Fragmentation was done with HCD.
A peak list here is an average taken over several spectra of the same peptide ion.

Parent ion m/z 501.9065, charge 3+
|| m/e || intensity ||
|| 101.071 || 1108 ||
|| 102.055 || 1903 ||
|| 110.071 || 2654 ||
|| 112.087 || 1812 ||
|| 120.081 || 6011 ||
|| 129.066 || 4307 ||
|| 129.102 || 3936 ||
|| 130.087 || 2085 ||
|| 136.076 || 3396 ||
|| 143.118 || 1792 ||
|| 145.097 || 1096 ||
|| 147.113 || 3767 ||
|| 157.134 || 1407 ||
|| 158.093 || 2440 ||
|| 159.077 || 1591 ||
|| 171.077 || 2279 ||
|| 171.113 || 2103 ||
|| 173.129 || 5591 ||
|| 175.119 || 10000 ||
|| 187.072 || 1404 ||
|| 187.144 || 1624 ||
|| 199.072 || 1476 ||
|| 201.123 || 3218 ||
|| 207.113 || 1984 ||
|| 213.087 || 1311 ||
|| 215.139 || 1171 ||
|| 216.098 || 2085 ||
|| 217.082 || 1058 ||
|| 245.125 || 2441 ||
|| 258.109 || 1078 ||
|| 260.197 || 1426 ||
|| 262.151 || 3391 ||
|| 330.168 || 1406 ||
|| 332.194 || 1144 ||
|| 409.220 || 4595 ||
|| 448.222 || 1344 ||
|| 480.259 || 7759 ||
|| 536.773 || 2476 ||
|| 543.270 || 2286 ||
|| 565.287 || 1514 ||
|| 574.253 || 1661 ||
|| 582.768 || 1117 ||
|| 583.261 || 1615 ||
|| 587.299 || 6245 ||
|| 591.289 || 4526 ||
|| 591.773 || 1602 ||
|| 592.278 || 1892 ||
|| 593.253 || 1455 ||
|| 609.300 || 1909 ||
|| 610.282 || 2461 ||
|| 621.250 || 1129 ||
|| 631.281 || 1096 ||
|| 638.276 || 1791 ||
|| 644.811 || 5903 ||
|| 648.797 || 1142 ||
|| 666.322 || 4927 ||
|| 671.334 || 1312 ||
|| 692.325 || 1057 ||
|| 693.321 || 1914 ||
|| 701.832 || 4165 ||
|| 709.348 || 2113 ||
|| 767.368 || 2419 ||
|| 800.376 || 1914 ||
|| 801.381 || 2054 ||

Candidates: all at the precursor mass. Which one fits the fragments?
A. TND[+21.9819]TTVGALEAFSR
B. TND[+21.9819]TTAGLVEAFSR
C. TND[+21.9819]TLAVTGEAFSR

Answer: C, TND[+21.9819]TLAVTGEAFSR. Matched b and y ions stand at 8 for A, 8 for B and 11 for C.

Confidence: 0.99
Ion assignments:
m/z 175.119: y1
m/z 480.259: y4
m/z 120.081: imm(F)
m/z 644.811: y12^2
m/z 173.129: int VT-CO
m/z 666.322: y6
m/z 409.220: y3
m/z 591.289: y5-H2O
m/z 701.832: y13^2
m/z 262.151: y2
m/z 201.123: int VT
m/z 610.282: a6
m/z 245.125: y2-NH3
m/z 158.093: y1-NH3
m/z 767.368: y7
m/z 171.113: int AV
m/z 216.098: b2
m/z 693.321: y13-NH3^2
m/z 609.300: y5
m/z 102.055: imm(E)
m/z 592.278: y5-NH3
m/z 112.087: imm(R-NH3)
m/z 143.118: int AV-CO
m/z 638.276: b6
m/z 187.144: int TL-CO
m/z 159.077: int TG
m/z 199.072: b2-NH3
m/z 187.072: int GE
m/z 215.139: int TL
m/z 621.250: b6-NH3
m/z 258.109: int GEA